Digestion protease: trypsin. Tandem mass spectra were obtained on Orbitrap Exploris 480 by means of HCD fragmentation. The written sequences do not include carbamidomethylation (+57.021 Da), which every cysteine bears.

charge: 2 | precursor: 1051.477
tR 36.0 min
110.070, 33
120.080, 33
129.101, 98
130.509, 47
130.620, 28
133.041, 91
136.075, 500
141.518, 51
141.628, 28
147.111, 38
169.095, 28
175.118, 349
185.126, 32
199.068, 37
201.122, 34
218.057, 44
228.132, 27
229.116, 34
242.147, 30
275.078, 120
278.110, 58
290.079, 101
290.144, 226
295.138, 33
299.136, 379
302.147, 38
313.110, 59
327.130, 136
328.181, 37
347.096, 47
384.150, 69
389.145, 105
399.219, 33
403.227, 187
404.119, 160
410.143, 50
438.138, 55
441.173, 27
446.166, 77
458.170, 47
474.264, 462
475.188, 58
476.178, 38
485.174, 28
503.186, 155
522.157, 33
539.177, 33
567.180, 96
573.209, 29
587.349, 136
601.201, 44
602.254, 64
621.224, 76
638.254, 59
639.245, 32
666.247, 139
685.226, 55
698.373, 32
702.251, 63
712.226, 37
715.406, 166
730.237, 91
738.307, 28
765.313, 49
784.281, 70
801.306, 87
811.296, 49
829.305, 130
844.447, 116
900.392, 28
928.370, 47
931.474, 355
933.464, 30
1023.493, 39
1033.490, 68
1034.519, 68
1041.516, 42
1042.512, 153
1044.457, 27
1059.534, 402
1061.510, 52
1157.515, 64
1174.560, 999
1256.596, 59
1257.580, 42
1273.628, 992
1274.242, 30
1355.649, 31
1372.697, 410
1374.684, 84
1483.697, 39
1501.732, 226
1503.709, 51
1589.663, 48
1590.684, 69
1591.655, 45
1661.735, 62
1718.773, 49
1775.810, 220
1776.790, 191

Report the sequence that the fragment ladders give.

Neutral precursor mass: 2100.939 Da, from m/z 1051.477 at charge 2+.

With water plus a proton (19.018) as the starting point, the y ladder from the C-terminus reads:
y1 175.118: +156.100 = R
y2 290.144: +115.026 = D
y3 403.227: +113.083 = L/I
y4 474.264: +71.037 = A
y5 587.349: +113.085 = L/I
y6 715.406: +128.057 = Q
y7 844.447: +129.041 = E
y8 931.474: +87.027 = S
y9 1059.534: +128.060 = Q
y10 1174.560: +115.026 = D
y11 1273.628: +99.068 = V
y12 1372.697: +99.069 = V
y13 1501.732: +129.035 = E
y15 1718.773: +217.041 = tentatively C(+57.02) + G, order unknown
y16 1775.810: +57.037 = G
From the last y ion to the whole peptide (MH+): 326.14 = tentatively Y + Y

In the b series, reading runs from the N-terminus and begins at a proton (1.007):
b2 327.130: +326.123 = tentatively Y + Y
b3 384.150: +57.020 = G
b4 441.173: +57.023 = G
b5 601.201: +160.028 = C(+57.02)
b6 730.237: +129.036 = E
b7 829.305: +99.068 = V
b8 928.370: +99.065 = V

These steps get as far as (326.123 Da)GGCEVVDQSEQLALDR, leaving the gaps open. I and L are not distinguished.

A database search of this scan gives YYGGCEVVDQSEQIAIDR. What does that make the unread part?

- YY: calculated 326.127, observed 326.123
The peptide's calculated mass is 2100.942 Da.

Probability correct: 99%
Annotation:
m/z 133.04: immonium C(cam)
m/z 136.08: immonium Y
m/z 175.12: y1
m/z 185.13: internal-IA
m/z 201.12: internal-EV-CO
m/z 218.06: internal-GC
m/z 229.12: internal-EV
m/z 242.15: internal-QI
m/z 275.08: internal-GGC
m/z 278.11: internal-YGG
m/z 290.08: internal-CE
m/z 290.14: y2
m/z 299.14: a2
m/z 327.13: b2
m/z 328.18: internal-EVV
m/z 347.10: internal-GCE
m/z 384.15: b3
m/z 389.15: internal-CEV
m/z 403.23: y3
m/z 404.12: internal-GGCE
m/z 438.14: internal-YGGC
m/z 441.17: b4
m/z 446.17: internal-GCEV
m/z 474.26: y4
m/z 573.21: a5
m/z 587.35: y5
m/z 601.20: b5
m/z 698.37: y6-NH3
m/z 702.25: a6
m/z 712.23: b6-H2O
m/z 715.41: y6
m/z 730.24: b6
m/z 811.30: b7-H2O
m/z 829.31: b7
m/z 844.45: y7
m/z 928.37: b8
m/z 931.47: y8
m/z 1041.52: y9-H2O
m/z 1042.51: y9-NH3
m/z 1059.53: y9
m/z 1174.56: y10
m/z 1256.60: y11-NH3
m/z 1273.63: y11
m/z 1372.70: y12
m/z 1501.73: y13
m/z 1718.77: y15
m/z 1775.81: y16